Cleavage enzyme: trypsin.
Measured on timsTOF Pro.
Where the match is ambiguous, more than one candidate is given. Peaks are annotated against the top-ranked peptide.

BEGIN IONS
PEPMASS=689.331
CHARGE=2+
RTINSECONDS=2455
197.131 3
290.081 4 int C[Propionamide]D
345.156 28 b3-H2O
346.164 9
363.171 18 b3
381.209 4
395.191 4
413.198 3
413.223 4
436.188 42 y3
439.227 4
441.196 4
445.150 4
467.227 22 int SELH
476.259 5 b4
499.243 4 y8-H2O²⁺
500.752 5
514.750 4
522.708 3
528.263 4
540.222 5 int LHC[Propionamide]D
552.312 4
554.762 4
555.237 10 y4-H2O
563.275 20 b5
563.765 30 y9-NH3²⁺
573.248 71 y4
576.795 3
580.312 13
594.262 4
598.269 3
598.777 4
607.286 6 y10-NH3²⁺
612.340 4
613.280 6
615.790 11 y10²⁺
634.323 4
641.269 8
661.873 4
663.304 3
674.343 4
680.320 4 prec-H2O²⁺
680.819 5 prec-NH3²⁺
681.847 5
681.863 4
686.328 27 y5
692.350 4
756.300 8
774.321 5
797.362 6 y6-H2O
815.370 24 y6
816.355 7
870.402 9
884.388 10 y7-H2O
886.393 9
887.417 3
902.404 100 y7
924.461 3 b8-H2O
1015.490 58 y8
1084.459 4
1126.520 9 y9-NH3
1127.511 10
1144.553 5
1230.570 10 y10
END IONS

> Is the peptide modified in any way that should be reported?
Yes. The peptide carries the following: propionamide on C9.

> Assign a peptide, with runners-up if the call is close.
1. FSQLSELHC[Propionamide]DK [99%]

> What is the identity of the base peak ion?
The peak at m/z 902.404 is y7: the last 7 residues (SELHCDK), charge 1+.

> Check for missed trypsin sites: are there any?
Missed sites: 0.

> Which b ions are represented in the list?
b3, b4 and b5.

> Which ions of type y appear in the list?
y3, y4, y5, y6, y7, y8 and y10.